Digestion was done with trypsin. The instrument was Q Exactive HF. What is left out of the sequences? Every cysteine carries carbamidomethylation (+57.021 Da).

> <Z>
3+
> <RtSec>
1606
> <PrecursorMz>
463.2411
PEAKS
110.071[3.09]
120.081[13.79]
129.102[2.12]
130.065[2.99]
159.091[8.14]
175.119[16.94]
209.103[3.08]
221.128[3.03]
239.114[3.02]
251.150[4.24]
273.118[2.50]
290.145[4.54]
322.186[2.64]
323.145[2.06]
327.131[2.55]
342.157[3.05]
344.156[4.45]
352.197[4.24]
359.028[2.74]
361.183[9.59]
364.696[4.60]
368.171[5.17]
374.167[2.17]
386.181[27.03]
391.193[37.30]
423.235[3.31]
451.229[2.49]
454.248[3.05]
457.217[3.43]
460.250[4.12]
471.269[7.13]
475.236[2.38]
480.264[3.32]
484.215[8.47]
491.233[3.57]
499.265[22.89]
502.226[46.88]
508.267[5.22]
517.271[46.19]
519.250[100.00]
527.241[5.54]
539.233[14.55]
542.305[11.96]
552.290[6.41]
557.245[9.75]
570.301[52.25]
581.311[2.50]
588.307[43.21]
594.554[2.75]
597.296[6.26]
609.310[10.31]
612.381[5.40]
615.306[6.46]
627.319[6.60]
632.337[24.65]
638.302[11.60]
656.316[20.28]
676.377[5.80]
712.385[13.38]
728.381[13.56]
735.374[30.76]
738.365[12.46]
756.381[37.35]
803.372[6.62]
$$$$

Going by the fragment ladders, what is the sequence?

The 3+ precursor at m/z 463.2411 corresponds to a neutral mass of 1386.701 Da.

y ladder from the C-terminus, baseline water + proton = 19.018:
y1 175.119: +156.101 = R
y2 290.145: +115.026 = D
y3 391.193: +101.048 = T
y4 519.250: +128.057 = Q
y5 632.337: +113.087 = L/I
Step from the last y ion to MH+: 755.37 = a stretch that the mass alone does not identify

b ladder, starting at 1.007 for a proton, read from the N-terminus:
b 386.181: +385.174 = a stretch that the mass alone does not identify
b 499.265: +113.084 = L/I
b 570.301: +71.036 = A
b 756.381: +186.080 = W

From these steps alone: [gap 385.174]LAWLQTDR. Each L may be isoleucine.

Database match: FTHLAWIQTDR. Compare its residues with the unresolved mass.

FTH accounts for the 385.174 gap (calc. 385.175).
Whole peptide: calculated 1386.704 Da, measured 1386.701.

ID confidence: confident, 99%
What each peak is:
| m/z | ion |
|---|---|
| 110.071 | imm H |
| 120.081 | imm F |
| 159.091 | imm W |
| 175.119 | y1 |
| 221.128 | a2 |
| 239.114 | int TH |
| 251.150 | int HL |
| 273.118 | y2-NH3 |
| 290.145 | y2 |
| 322.186 | int HLA |
| 352.197 | int THL |
| 368.171 | b3-H2O |
| 374.167 | y3-NH3 |
| 386.181 | b3 |
| 391.193 | y3 |
| 423.235 | int THLA |
| 471.269 | a4 |
| 499.265 | b4 |
| 502.226 | y4-NH3 |
| 508.267 | int HLAW |
| 519.250 | y4 |
| 542.305 | a5 |
| 552.290 | b5-H2O |
| 570.301 | b5 |
| 615.306 | y5-NH3 |
| 632.337 | y5 |
| 728.381 | a6 |
| 738.365 | b6-H2O |
| 756.381 | b6 |